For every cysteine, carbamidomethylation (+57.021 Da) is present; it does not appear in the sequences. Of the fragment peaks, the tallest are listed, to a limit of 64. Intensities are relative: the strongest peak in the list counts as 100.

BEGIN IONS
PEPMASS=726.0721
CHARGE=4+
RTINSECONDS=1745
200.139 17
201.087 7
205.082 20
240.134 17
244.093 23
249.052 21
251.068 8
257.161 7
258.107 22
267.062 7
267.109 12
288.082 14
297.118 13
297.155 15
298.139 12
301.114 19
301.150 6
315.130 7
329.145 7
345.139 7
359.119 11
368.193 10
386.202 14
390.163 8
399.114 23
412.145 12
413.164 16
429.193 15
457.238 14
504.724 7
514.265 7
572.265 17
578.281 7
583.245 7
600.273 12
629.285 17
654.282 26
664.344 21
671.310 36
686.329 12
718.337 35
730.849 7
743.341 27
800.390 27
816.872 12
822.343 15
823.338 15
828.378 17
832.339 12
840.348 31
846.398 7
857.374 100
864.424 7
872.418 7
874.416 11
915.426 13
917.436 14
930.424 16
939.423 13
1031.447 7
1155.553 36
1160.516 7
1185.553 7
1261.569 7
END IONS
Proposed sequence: ADAGKEGNNPAEN(+0.98)GDAKTDQAQKAEGAGDA
Certainty: 98%
PTMs: deamidation on N13; Molecular formula: C114H181N37O52; Monoisotopic mass: 2900.2656 Da; Backbone bonds with an ion: 15 of 29; From protein: Non-histone chromosomal protein HMG-17 (HMGN2, P05204); Position in protein: 60-89; Neutral mass: 2900.259 Da; Order taken from the database: A1-A3, K5-E6, P10-N13, G14-D15, A16-K17, D19-Q20, K23-E25, G26-G28, D29-A30
Peak labels: 205.082 y2, 390.163 y5, 718.337 y8, 846.398 y9, 917.436 y10, 1160.516 y12, 1261.569 y13, 730.849 y15^2, 816.872 y17^2, 258.107 b3, 315.130 b4, 572.265 b6, 629.285 b7, 743.341 b8, 857.374 b9, 429.193 b9^2, 244.093 y3-18, 828.378 y9-18, 686.329 y14-18^2, 297.118 b4-18, 840.348 b9-17, 504.724 b11-17^2, 200.139 int AK, 201.087 int AE, 257.161 int QK, 288.082 int N(+0.98)GD, 298.139 int PAE, 301.114 int EGN, 329.145 int AEGA, 345.139 int TDQ, 359.119 int N(+0.98)GDA, 386.202 int AGKE, 413.164 int PAEN(+0.98), 457.238 int QKAE

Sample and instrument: The origin of the sample is Homo sapiens. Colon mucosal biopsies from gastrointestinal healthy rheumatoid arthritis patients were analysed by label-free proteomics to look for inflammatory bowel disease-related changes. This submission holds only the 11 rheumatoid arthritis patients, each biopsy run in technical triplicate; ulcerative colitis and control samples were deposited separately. Sample conditions: material: colon mucosa biopsy; clinical group: rheumatoid arthritis, gastrointestinal healthy; method: label-free LC-MS/MS, Q Exactive Plus, positive DDA. How were the ions fragmented? By HCD.